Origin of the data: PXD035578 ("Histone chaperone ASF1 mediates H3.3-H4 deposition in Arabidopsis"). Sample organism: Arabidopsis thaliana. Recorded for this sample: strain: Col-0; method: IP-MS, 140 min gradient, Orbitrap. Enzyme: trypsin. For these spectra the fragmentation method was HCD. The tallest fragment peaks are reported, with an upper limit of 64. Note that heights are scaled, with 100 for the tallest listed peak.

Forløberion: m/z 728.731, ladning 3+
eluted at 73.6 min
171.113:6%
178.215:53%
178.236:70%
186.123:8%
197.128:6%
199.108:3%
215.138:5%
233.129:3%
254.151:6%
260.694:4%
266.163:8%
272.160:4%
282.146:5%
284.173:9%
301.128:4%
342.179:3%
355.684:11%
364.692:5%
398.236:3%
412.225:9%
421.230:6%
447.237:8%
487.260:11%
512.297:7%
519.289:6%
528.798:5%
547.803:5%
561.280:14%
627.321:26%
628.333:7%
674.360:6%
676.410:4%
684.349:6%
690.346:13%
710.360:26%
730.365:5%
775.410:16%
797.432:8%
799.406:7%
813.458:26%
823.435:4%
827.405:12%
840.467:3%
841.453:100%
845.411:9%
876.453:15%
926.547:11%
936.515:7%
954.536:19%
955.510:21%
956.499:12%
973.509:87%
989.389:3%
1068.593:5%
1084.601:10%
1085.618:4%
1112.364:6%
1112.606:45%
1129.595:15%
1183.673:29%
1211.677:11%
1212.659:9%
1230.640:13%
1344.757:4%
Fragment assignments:
b7	841.453
y8	973.509
b10	1112.606
a11	1183.673
b6-H2O	710.360
b5	627.321
a7	813.458
y8-H2O	955.510
b8	954.536
y6	775.410
y10	1129.595
y7	876.453
y4	561.280
internal PTTINY	690.346
y11	1230.640
y8-NH3	956.499
b11	1211.677
y8(2+)	487.260
a8	926.547
b6-H2O(2+)	355.684
b7-H2O(2+)	412.225
y2	284.173
y11-H2O	1212.659
y3	447.237
y2-H2O	266.163
b4	512.297
b8-H2O	936.515
internal GVP	254.151
internal VP	197.128
b7(2+)	421.230
internal PT-CO	171.113
y5	674.360
b9-H2O(2+)	519.289
b6(2+)	364.692
internal TI	215.138
b10-H2O(2+)	547.803
internal YH	301.128
b7-H2O	823.435
internal ITG	272.160
internal PT	199.108
Suggested sequence: [+57.0215]-RALNDTIITGVPTTINYHK [more likely than not]
Measured neutral mass: 2183.171 Da